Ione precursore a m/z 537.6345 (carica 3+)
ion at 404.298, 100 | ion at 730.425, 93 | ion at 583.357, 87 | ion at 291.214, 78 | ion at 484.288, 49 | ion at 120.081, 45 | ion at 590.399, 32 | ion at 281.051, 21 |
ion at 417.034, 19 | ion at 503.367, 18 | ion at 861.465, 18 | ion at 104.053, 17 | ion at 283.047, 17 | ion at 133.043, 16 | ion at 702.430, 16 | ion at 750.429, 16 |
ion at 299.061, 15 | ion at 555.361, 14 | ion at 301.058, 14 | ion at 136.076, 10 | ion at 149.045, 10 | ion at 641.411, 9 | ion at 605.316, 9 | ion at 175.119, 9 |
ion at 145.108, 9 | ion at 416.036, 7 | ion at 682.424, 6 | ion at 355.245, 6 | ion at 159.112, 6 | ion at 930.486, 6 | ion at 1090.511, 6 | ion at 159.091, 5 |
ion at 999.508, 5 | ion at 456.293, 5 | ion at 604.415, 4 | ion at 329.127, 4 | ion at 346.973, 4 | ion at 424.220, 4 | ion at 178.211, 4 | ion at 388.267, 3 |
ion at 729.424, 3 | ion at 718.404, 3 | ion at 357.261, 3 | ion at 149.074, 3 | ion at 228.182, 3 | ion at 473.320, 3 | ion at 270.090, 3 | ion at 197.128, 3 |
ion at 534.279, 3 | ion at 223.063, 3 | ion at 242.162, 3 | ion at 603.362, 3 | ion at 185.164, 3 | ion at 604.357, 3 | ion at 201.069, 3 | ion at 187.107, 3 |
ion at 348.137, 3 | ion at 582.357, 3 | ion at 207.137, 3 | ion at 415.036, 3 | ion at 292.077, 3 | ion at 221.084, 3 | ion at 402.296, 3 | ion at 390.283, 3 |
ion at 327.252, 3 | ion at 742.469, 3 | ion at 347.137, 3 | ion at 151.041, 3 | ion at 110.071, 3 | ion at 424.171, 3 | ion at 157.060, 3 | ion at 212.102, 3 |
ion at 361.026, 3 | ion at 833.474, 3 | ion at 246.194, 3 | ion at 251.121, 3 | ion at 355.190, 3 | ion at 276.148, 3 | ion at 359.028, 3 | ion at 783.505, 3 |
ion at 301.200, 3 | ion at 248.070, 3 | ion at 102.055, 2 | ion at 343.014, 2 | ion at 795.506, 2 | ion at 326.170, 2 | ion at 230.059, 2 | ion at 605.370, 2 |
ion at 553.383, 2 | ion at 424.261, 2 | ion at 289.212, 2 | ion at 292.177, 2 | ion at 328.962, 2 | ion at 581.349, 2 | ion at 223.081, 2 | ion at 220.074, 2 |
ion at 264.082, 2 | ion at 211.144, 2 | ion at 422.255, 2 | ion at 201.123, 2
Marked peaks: 291.214 [y1+ +K[iTRAQ4plex]] | 404.298 [y2+ +L] | 503.367 [y3+ +V] | 590.399 [y4+ +S] | 750.429 [y5+ +C[Carbamidomethyl]] | 242.162 [b1+ +[iTRAQ4plex]-P] | 355.245 [b2+ +L] | 484.288 [b3+ +E] | 583.357 [b4+ +V] | 730.425 [b5+ +F] | 861.465 [b6+ +M] | 1090.511 [b8-H2O+] | 327.252 [a2+] | 456.293 [a3+] | 555.361 [a4+] | 702.430 [a5+] | 833.474 [a6+] | 159.112 [int(SV-CO)] | 187.107 [int(SV)] | 220.074 [int(C[Carbamidomethyl]S-CO)] | 230.059 [int(C[Carbamidomethyl]S-H2O)] | 248.070 [int(C[Carbamidomethyl]S)] | 264.082 [int(MC[Carbamidomethyl]-CO)] | 292.077 [int(MC[Carbamidomethyl])] | 329.127 [int(C[Carbamidomethyl]SV-H2O)] | 347.137 [int(C[Carbamidomethyl]SV)] | 102.055 [immonium E] | 104.053 [immonium M] | 120.081 [immonium F] | 133.043 [immonium C(cam)] | 145.108 [intact tag]
Proposed sequence: [iTRAQ4plex]-PLEVFMC[Carbamidomethyl]SVLK[iTRAQ4plex], probability 0.99
Modifications: an iTRAQ 4-plex tag on the N-terminus, carbamidomethylation on C7 and an iTRAQ 4-plex tag on K11
Formula: C68[13C]6H123N15[15N]2O18S2
Theoretical neutral mass: 1609.8815 Da
Matched intensity: 68%
Bonds covered: 10 of 10
Organism: Mus musculus
Observed mass: 1609.882 Da
Order not fixed by the main ion series: none

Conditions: The sample was sourced from Mus musculus. Experimental condition: material: sperm; itraq mix: Cmtm4 knockout and wild type. The protein sample was treated with trypsin for digestion. The mass spectrometer used for acquisition was Q Exactive.